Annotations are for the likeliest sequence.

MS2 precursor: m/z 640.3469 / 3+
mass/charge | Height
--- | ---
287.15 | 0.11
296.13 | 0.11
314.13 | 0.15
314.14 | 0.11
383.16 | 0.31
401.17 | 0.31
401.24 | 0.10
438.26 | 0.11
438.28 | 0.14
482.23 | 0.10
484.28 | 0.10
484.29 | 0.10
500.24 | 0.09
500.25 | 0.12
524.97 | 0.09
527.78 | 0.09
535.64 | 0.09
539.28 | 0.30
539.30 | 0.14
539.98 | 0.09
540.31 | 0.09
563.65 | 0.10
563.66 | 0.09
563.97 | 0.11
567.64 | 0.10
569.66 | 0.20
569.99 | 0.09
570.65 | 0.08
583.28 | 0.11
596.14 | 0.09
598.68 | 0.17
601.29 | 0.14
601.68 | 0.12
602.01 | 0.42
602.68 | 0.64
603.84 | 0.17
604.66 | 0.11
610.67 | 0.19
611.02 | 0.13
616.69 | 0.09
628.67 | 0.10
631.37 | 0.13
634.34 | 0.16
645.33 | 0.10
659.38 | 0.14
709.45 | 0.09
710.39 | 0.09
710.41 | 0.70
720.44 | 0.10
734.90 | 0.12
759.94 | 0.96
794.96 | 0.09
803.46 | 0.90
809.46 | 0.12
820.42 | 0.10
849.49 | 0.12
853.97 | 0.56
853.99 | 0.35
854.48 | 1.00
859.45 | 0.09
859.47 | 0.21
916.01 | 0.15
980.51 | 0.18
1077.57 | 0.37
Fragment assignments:
| m/z | ion |
|---|---|
| 720.44 | y6 |
| 849.49 | y7 +E |
| 980.51 | y8 +M |
| 1077.57 | y9 +P |
| 539.30 | y9^2 |
| 710.41 | y12^2 +TLK |
| 759.94 | y13^2 +V |
| 803.46 | y14^2 +S |
| 853.97 | y15^2 +T |
| 602.01 | y16^3 +P |
| 314.13 | b3 +DPT |
| 401.17 | b4 +S |
| 500.24 | b5 +V |
| 601.29 | b6 +T |
| 734.90 | b13^2 |
| 383.16 | b4-H2O |
| 482.23 | b5-H2O |
| 583.28 | b6-H2O |
| 634.34 | parent-H2O^3 |
| 401.24 | int. SVTL |
Potential peptides:
- DPTSVTLKPMEIRTFLA | very high
Mass error: -2.3 ppm | Explained intensity: 47% | Cleavages seen: 11 of 16 | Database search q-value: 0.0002 | Source protein: Lysosomal alpha-mannosidase (Man2b1, O09159) | Protein's organism: Mus musculus | Precursor neutral mass: 1918.019 Da

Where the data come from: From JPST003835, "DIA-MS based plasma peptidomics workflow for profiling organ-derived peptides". In terms of species, the sample is from Mus musculus. Sample conditions: material: liver; extract: endogenous peptide extract. No protease step here; the peptides were measured undigested. Note that the instrument was timsTOF HT.